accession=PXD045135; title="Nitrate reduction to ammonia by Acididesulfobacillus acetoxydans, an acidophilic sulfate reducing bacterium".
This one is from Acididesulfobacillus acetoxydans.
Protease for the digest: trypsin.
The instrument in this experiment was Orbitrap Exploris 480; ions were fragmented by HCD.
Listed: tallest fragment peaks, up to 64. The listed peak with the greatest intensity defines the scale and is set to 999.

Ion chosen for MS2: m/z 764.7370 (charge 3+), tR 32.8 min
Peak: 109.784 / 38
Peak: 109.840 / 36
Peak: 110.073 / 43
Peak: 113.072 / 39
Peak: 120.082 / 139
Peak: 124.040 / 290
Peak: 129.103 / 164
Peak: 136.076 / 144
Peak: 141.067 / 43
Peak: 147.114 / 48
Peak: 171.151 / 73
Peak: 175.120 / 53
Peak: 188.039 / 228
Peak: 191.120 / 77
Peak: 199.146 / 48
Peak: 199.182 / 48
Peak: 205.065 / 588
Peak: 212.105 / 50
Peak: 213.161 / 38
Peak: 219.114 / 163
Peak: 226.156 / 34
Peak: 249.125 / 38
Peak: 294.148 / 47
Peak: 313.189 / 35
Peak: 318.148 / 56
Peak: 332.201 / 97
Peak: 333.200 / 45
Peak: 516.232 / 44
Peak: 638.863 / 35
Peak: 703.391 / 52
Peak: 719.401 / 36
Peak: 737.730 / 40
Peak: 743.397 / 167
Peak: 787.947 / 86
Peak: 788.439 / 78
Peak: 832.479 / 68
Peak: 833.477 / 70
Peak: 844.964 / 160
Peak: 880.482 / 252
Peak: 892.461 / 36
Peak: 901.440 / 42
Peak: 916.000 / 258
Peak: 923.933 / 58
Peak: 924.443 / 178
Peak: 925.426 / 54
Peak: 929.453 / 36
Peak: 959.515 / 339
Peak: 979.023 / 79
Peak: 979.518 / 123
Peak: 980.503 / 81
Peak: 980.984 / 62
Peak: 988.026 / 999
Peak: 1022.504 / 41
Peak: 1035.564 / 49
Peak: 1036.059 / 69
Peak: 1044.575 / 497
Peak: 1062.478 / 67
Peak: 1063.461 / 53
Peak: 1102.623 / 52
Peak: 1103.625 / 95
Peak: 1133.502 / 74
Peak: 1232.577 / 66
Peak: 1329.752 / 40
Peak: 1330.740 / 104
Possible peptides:
  GM[+15.9949]IGSAANGLQALRENIELYR, probability 90%
Mods: oxidation on M2; Monoisotopic mass: 2291.1692 Da; Mass error: +8.7 ppm; Intensity explained: 52%; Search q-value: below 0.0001; Protein: 5-methylthioadenosine/S-adenosylhomocysteine deaminase (mtaD, A0A8S0W4Z5); Organism: Acididesulfobacillus acetoxydans
Ion assignments:
136.076,immonium Y
141.067,b2-CH4SO
175.120,y1
205.065,b2
318.148,b3
638.863,y10^2+
787.947,y13^2+
844.964,y14^2+
880.482,y15^2+
916.000,y16^2+
959.515,y17^2+
979.023,y18-H2O^2+
979.518,y18-NH3^2+
988.026,y18^2+
1035.564,y19-H2O^2+
1036.059,y19-NH3^2+
1044.575,y19^2+
Likely co-fragmented peptide: VVGGINGVITQLTEK, charge 2, m/z 764.45; its peaks: y1 147.114, b2 199.146, b4 313.189, y6 719.401, y7 832.479, y10 1102.623, y13 1329.752